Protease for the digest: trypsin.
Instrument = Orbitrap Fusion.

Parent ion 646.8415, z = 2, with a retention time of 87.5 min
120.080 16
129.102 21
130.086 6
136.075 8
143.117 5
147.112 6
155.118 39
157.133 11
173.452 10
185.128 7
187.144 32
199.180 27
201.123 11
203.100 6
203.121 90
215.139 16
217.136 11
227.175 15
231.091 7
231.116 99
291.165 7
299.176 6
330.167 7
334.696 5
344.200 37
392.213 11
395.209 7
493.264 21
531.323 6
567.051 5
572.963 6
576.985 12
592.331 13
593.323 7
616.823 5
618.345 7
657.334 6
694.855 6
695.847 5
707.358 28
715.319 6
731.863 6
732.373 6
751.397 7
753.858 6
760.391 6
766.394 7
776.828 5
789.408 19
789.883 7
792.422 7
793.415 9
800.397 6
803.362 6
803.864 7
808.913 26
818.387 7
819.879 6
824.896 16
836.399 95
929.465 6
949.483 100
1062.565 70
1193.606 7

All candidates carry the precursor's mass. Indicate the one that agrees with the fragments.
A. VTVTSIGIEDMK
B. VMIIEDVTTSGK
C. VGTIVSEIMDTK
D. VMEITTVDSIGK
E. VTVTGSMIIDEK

VMIIEDVTTSGK, listed as B. Matches (b and y ions) = 3 for A, 12 for B, 2 for C, 5 for D and 4 for E.

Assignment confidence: firm
Assignments:
949.48  y9
231.12  b2
836.40  y8
203.12  a2
1062.57  y10
344.20  b3
707.36  y7
199.18  int II-CO
129.10  y1-H2O
493.26  y5
227.18  int II
592.33  y6
392.21  y4
201.12  int VT
291.17  y3
1193.61  y11
818.39  y8-H2O
203.10  int TT
147.11  y1
130.09  y1-NH3